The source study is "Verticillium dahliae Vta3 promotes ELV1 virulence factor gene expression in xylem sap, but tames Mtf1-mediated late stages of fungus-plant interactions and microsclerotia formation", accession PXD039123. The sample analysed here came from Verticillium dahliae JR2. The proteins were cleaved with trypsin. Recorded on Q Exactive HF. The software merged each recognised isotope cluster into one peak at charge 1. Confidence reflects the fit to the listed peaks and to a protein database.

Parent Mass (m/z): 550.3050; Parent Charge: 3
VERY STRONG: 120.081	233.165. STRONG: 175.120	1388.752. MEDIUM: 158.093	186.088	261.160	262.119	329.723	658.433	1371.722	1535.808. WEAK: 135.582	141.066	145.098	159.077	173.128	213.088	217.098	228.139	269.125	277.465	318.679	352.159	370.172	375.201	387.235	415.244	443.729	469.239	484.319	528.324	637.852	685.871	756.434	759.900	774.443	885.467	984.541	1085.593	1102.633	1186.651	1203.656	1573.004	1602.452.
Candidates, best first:
* LFNATTVEDLITRR	near certain, 99%
Modifications: none; Precursor mass error: -0.8 ppm; Backbone bonds with an ion: 8 of 13; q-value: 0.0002; Observed mass: 1647.893 Da; Order taken from the database: T6-E8, L10-R13
Labelled peaks:
- 120.081: Imm-F
- 158.093: y1-NH3
- 175.120: y1
- 186.088: internal-NA
- 233.165: a2
- 261.160: b2
- 262.119: internal-FN
- 329.723: y5++
- 375.201: b3
- 387.235: y6++
- 415.244: y3-NH3
- 528.324: y4-NH3
- 637.852: y11++
- 658.433: y5
- 685.871: y12-H2O++
- 756.434: y6-NH3
- 759.900: y13-NH3++
- 885.467: y7-NH3
- 984.541: y8-NH3
- 1085.593: y9-NH3
- 1102.633: y9
- 1186.651: y10-NH3
- 1203.656: y10
- 1371.722: y12-NH3
- 1388.752: y12
- 1535.808: y13